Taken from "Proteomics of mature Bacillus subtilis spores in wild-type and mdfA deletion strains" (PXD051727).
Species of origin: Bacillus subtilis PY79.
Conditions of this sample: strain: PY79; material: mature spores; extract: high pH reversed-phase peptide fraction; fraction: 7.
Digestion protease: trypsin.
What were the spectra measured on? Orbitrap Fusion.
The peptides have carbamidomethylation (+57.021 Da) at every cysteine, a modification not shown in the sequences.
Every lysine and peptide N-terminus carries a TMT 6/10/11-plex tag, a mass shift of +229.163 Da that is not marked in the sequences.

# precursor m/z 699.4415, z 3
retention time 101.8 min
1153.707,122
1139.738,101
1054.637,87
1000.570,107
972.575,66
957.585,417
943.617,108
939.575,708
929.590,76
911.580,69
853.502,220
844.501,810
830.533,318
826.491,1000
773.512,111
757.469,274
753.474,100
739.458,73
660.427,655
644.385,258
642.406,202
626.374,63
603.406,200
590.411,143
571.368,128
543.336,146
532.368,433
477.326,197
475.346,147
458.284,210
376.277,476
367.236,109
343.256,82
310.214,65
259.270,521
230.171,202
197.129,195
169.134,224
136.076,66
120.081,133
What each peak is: y1 +K 376.277, y2 +V 475.346, y3 +G 532.368, y4 +A 603.406, y5 +G 660.427, y6 +I 773.512, y7 +G 830.533, y8 +I 943.617, y10 +PV 1139.738, b1 +I 343.256, b3 +AE 543.336, b4 +T 644.385, b5 +L 757.469, b6 +S 844.501, b7 +I 957.585, b8 +P 1054.637, b9 +V 1153.707, b4-H2O 626.374, b5-H2O 739.458, b6-H2O 826.491, b7-H2O 939.575, a7 929.590, internal-PV-CO 169.134, internal-PV 197.129, internal-IPV 310.214, internal-PVIG 367.236, intact tag 230.171
Call: IAETLSIPVIGIGAGVK
Conf.: near certain
Modified residues: only the fixed ones
Elemental formula: C91[13C]8H172N20[15N]2O26
Precursor error: +0.2 ppm
Explained intensity: 78%
Cleavages seen: 15 of 16
Species: Bacillus subtilis
Precursor neutral mass: 2095.303 Da
Residues the ladder does not order: A2-E3
Looks chimeric with: LDIAGPGFINFYM(ox)NNQYLTK, charge 4, m/z 699.12; its peaks: b2 458.284, y2 477.326, b3 571.368, y3 590.411, b4 642.406, y4 753.474, b7 853.502, b8 1000.570